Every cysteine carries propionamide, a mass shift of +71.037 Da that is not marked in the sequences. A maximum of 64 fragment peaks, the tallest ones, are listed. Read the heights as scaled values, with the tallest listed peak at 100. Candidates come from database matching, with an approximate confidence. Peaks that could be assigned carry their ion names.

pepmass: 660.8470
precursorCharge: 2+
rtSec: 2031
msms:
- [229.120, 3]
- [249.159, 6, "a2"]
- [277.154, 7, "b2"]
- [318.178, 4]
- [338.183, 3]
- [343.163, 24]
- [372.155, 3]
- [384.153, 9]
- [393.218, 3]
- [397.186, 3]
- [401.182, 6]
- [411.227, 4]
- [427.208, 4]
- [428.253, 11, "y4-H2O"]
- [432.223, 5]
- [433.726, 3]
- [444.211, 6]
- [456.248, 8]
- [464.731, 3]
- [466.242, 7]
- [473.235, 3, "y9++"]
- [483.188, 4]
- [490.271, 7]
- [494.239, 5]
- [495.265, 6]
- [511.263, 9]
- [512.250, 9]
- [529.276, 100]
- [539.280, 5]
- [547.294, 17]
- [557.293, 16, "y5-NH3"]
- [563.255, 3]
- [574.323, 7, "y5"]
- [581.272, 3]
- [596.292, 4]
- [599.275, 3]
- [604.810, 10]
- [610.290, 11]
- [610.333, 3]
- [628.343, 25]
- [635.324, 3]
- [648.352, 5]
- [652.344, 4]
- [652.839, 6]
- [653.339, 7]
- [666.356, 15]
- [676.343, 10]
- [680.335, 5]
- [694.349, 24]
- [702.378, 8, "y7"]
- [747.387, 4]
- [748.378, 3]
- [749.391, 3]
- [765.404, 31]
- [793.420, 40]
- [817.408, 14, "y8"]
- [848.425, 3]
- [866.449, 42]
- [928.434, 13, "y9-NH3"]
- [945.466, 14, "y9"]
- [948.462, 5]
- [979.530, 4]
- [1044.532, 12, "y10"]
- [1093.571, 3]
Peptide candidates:
* YLVQDGAQVEAK (prob. 99%)
Mods: none; Calculated mass: 1319.6721 Da; Explained intensity: 17%; Protein's organism: Homo sapiens; Observed mass: 1319.679 Da; Residues the ladder does not order: Y1-L2, G6-A7, Q8-K12

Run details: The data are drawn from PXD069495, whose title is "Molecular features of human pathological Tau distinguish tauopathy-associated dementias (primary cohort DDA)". The sample originates from Homo sapiens. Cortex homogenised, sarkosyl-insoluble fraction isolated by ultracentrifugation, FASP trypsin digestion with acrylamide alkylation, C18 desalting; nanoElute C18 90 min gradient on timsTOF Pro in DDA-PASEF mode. Sample conditions: material: cerebral cortex; clinical group: Alzheimer disease; extract: sarkosyl-insoluble fraction. The enzyme used for digestion was trypsin. Instrument of acquisition: timsTOF Pro.